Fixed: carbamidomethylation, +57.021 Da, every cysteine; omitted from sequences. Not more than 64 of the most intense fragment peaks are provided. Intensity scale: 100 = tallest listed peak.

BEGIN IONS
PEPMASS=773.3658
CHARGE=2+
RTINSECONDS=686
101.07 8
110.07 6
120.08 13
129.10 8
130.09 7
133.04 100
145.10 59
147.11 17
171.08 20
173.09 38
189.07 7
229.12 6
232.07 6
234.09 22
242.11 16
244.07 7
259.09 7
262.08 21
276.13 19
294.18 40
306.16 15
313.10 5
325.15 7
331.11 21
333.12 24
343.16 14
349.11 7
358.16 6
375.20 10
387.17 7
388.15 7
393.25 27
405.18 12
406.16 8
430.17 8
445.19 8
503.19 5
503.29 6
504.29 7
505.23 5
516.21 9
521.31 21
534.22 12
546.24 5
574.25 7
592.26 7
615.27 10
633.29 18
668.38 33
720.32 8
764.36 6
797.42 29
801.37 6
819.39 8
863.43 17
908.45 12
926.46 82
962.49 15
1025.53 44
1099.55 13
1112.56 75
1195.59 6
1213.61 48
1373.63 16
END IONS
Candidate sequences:
* TACTSVEEFQVFK | confident, 99%
Mods: only the fixed ones
Elemental formula: C68H104N16O23S
Monoisotopic mass: 1544.7181 Da
Error: -0.7 ppm
Cleavages seen: 11 of 12
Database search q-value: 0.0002
Neutral mass: 1544.717 Da
Order not fixed by the main ion series: T1-A2
Peak assignments: 147.11 is y1, 294.18 is y2, 393.25 is y3, 521.31 is y4, 668.38 is y5, 797.42 is y6, 926.46 is y7, 1025.53 is y8, 1112.56 is y9, 1213.61 is y10, 1373.63 is y11, 173.09 is b2, 333.12 is b3, 129.10 is y1-H2O, 130.09 is y1-NH3, 908.45 is y7-H2O, 1195.59 is y10-H2O, 503.19 is b5-H2O, 145.10 is a2, 764.36 is parent-H2O++, 229.12 is VE internal, 232.07 is AC internal, 234.09 is CT-CO internal, 244.07 is CT-H2O internal, 262.08 is CT internal, 276.13 is FQ internal, 331.11 is CTS-H2O internal, 349.11 is CTS internal, 358.16 is VEE internal, 375.20 is FQV internal, 387.17 is EFQ-H2O internal, 388.15 is EEF-H2O internal, 405.18 is EFQ internal, 406.16 is EEF internal, 445.19 is SVEE internal, 505.23 is VEEF internal, 534.22 is EEFQ internal, 101.07 is Q immonium, 120.08 is F immonium, 133.04 is C(cam) immonium

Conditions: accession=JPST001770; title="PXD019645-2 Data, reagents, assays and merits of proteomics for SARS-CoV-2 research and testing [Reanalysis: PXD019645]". Proteolysis was carried out with trypsin. Instrument for these spectra: Orbitrap Fusion Lumos.